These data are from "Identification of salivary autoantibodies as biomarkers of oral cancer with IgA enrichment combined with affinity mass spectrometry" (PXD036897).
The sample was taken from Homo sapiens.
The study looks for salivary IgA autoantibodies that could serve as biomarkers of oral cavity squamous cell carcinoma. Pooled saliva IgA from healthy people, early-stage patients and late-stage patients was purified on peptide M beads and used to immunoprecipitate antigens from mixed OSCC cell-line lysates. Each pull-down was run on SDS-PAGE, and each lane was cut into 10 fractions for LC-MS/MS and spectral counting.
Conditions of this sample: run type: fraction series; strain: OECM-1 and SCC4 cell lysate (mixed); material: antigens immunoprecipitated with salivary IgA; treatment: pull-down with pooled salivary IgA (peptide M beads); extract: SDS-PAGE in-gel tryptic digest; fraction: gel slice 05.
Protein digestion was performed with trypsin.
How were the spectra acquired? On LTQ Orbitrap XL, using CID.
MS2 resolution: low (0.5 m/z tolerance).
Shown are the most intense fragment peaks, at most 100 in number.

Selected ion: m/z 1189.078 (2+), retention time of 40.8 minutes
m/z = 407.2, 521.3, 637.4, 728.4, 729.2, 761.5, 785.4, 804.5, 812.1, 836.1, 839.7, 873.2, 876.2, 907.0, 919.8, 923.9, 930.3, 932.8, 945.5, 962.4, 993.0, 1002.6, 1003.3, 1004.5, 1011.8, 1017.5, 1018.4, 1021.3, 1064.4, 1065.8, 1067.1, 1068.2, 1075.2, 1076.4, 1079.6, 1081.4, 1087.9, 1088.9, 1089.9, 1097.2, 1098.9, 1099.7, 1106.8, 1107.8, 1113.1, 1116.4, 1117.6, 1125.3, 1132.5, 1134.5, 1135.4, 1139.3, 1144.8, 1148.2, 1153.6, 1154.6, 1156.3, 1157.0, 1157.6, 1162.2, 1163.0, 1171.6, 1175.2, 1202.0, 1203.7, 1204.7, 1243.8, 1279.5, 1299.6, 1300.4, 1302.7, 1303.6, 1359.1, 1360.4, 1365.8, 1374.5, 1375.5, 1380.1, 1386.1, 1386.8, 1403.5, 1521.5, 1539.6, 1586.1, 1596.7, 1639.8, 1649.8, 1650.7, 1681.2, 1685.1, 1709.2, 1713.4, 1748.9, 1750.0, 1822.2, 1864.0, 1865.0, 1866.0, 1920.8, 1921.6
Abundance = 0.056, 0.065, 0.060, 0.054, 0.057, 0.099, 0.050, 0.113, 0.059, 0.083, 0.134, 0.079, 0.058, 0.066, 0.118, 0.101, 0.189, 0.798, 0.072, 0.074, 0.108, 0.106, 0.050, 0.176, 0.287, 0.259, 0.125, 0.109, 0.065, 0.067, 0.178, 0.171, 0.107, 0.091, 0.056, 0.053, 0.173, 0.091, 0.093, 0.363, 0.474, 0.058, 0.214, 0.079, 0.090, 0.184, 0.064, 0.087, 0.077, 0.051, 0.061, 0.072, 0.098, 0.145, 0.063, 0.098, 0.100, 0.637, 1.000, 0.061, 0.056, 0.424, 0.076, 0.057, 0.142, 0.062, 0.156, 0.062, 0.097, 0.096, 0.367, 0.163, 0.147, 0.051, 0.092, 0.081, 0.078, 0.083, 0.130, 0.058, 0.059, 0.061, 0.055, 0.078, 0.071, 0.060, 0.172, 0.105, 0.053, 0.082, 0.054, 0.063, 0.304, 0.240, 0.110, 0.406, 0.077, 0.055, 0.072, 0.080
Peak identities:
- 932.8: b18 2+
- 1098.9: b21 2+
- 1864.0: b18
- 1302.7: b13
- 1097.2: y20 2+
- 1748.9: b17
- 1017.5: b10
- 1750.0: b17 isotope
- 1004.5: y18 2+
- 1649.8: b16
- 1303.6: b13 isotope
- 1203.7: b12
- 1018.4: b10 isotope
- 804.5: b8
- 1075.2: y9
- 1650.7: b16 isotope
- 1076.4: y9 isotope
- 1132.5: y21 2+
- 1865.0: b18 isotope
- 1920.8: b19
- 1204.7: b12 isotope
- 728.4: y6
Ranked matches:
#1 LAGKPTHVNVSVVM(ox)AEVDGTC(pam)Y	strong, 90%
Formula: C102H165N27O34S2; Calculated mass: 2376.1454 Da; Bonds covered: 12 of 21; Protein match: Isoform 1 of Immunoglobulin heavy constant alpha 1 (IGHA1, P01876-1); Location: 332-353; Observed mass: 2376.141 Da; Order taken from the database: G3-K4, P5-V8, N9-V10, S11-V12, M14-E16, T20-C21